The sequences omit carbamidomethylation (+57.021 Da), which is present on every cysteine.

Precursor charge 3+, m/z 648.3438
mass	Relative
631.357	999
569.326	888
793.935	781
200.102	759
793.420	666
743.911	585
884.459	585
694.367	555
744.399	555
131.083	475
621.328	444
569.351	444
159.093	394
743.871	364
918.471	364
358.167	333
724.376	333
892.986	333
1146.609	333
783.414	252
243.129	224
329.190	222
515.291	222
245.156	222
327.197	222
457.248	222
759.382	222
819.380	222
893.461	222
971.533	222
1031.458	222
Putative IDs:
1. SAAQVVFGTIERDPPIDK (prob. 0.90)
Chemical formula: C86H139N23O28
Monoisotopic mass: 1942.0160 Da
Intensity explained: 39%
Cleavages seen: 5 of 17
Protein's organism: Opisthorchis viverrini
Residues whose order the peaks leave open: S1-A2, A3-Q4, F7-D13, P14-K18
Identified fragments: 569.326 = y5, 694.367 = y12++, 743.911 = y13++, 793.420 = y14++, 892.986 = y16++, 358.167 = b4, 457.248 = b5, 884.459 = y16-NH3++, 621.328 = b12-H2O++, 131.083 = a2

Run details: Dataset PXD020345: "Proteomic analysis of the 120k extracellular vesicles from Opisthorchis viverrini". Origin (species): Opisthorchis viverrini. Recorded for this sample: material: 120k extracellular vesicles from adult worm excretory/secretory products; medium: RPMI 1640 with 1% glucose; fraction: gel slice 1. The proteins underwent trypsin digestion. Acquisition instrument: TripleTOF 6600.